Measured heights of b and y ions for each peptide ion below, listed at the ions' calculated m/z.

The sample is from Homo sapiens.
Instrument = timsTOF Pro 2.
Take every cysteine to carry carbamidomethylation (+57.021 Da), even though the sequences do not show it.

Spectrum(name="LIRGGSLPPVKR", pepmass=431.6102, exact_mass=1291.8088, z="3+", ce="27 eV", mass=[383.277, 402.282, 440.298, 499.335, 533.828, 584.352, 596.388, 697.436], abundance=[256, 256, 366, 999, 646, 962, 707, 767], ann=["b3+", "y3+", "b4+", "y4+", "y10++", "b6+", "y5+", "b7+"])

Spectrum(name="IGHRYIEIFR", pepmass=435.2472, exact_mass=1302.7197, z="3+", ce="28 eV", mass=[282.661, 322.187, 435.235, 435.271, 464.273, 498.785, 564.314, 565.311, 567.314, 595.825, 627.336, 677.398, 840.461, 869.463], abundance=[855, 372, 212, 169, 169, 229, 940, 237, 381, 999, 339, 423, 449, 525], ann=["y4++", "y2+", "b7++", "y3+", "b4+", "y7++", "y4+", "b9++", "y8++", "y9++", "b5+", "y5+", "y6+", "b7+"])

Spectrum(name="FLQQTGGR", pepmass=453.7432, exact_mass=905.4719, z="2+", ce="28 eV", mass=[261.160, 389.218, 390.210, 517.277, 518.268, 646.327, 759.411], abundance=[884, 707, 500, 999, 284, 807, 630], ann=["b2+", "b3+", "y4+", "b4+", "y5+", "y6+", "y7+"])

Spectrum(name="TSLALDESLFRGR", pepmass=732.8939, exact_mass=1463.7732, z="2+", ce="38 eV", mass=[232.140, 373.208, 388.242, 486.292, 535.310, 601.319, 735.426, 817.394, 864.469, 979.496, 1092.580, 1233.647, 1290.669], abundance=[797, 553, 117, 999, 255, 500, 755, 255, 117, 255, 117, 117, 117], ann=["y2+", "b4+", "y3+", "b5+", "y4+", "b6+", "y6+", "b8+", "y7+", "y8+", "y9+", "b11+", "b12+"])

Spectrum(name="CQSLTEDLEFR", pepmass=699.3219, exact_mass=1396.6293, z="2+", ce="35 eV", mass=[289.096, 322.187, 376.129, 451.230, 489.213, 564.314, 590.260, 679.341, 808.384, 834.330, 909.431, 1022.515, 1109.547, 1237.606], abundance=[686, 422, 441, 238, 106, 241, 87, 426, 400, 109, 999, 147, 468, 83], ann=["b2+", "y2+", "b3+", "y3+", "b4+", "y4+", "b5+", "y5+", "y6+", "b7+", "y7+", "y8+", "y9+", "y10+"])

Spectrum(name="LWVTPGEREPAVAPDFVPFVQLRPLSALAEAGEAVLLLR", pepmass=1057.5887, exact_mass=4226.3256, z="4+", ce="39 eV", mass=[300.171, 399.239, 500.287, 613.440, 618.822, 654.361, 668.356, 684.477, 703.875, 870.541, 883.449, 932.983, 1070.620, 1141.658, 1182.194, 1335.706, 1406.743, 1411.302, 1412.811, 1580.400], abundance=[306, 626, 146, 813, 999, 653, 653, 133, 573, 133, 653, 786, 639, 586, 413, 280, 146, 280, 306, 706], ann=["b2+", "b3+", "b4+", "y5+", "b11++", "b6+", "b12++", "y6+", "b13++", "y8+", "b16++", "b17++", "y10+", "y11+", "y22++", "b12+", "b13+", "y26++", "y14+", "y30++"])

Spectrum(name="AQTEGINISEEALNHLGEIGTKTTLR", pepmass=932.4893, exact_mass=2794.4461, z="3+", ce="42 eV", mass=[600.299, 719.441, 720.402, 776.944, 985.021, 1098.585, 1155.127, 1183.637, 1298.682], abundance=[868, 289, 841, 657, 946, 315, 605, 999, 762], ann=["b6+", "y6+", "y13++", "y14++", "y18++", "y20++", "y21++", "y22++", "y24++"])

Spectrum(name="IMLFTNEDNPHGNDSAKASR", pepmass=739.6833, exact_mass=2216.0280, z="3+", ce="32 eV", mass=[245.132, 262.151, 333.188, 358.216, 521.755, 619.352, 627.303, 684.816, 685.314, 742.335, 806.359, 848.422, 849.417, 856.883, 905.444, 930.417, 978.449, 986.959, 1042.502, 1052.479, 1139.555, 1369.620], abundance=[328, 161, 286, 342, 566, 70, 70, 189, 447, 377, 286, 168, 391, 517, 342, 999, 272, 747, 154, 559, 342, 161], ann=["b2+", "y2+", "y3+", "b3+", "y10++", "y6+", "y12++", "y13++", "b12++", "b13++", "y15++", "y8+", "b7+", "y16++", "y9+", "y17++", "b18++", "y18++", "y10+", "y19++", "y11+", "b12+"])

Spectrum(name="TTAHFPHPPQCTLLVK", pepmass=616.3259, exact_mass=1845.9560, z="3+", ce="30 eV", mass=[246.181, 396.693, 411.199, 479.773, 528.299, 557.775, 558.267, 637.790, 645.355, 655.320, 688.314, 718.890, 744.856, 792.379, 801.398, 958.539, 1055.592], abundance=[851, 796, 444, 870, 185, 444, 407, 518, 925, 500, 389, 943, 426, 814, 999, 814, 204], ann=["y2+", "b7++", "b4+", "y8++", "y9++", "b10++", "b5+", "b11++", "y11++", "b6+", "b12++", "y12++", "b13++", "b7+", "b14++", "y8+", "y9+"])

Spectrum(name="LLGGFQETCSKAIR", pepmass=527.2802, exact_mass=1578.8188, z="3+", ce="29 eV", mass=[359.240, 482.748, 546.777, 574.367, 616.345, 620.311, 677.333, 734.398, 835.445, 964.488], abundance=[621, 661, 891, 338, 729, 540, 999, 351, 149, 162], ann=["y3+", "y8++", "y9++", "y5+", "b6+", "y10++", "y12++", "y6+", "y7+", "y8+"])

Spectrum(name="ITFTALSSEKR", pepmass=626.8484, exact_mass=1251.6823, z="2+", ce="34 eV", mass=[303.214, 463.255, 519.289, 606.321, 719.405, 790.442, 1038.558], abundance=[314, 828, 999, 285, 628, 285, 314], ann=["y2+", "b4+", "y4+", "y5+", "y6+", "y7+", "y9+"])

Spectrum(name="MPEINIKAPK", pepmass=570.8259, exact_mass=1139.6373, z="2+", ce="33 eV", mass=[229.101, 244.166, 315.203, 358.143, 443.298, 471.227, 556.382, 585.270, 670.425, 783.509, 826.449, 897.486, 912.551, 994.539, 1009.604], abundance=[515, 343, 999, 624, 702, 156, 203, 890, 827, 718, 390, 390, 234, 390, 718], ann=["b2+", "y2+", "y3+", "b3+", "y4+", "b4+", "y5+", "b5+", "y6+", "y7+", "b7+", "b8+", "y8+", "b9+", "y9+"])

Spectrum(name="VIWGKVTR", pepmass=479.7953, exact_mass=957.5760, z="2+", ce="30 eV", mass=[276.167, 375.235, 456.261, 503.330, 560.352, 584.355, 746.431, 859.515], abundance=[63, 228, 72, 146, 999, 138, 586, 168], ann=["y2+", "y3+", "b4+", "y4+", "y5+", "b5+", "y6+", "y7+"])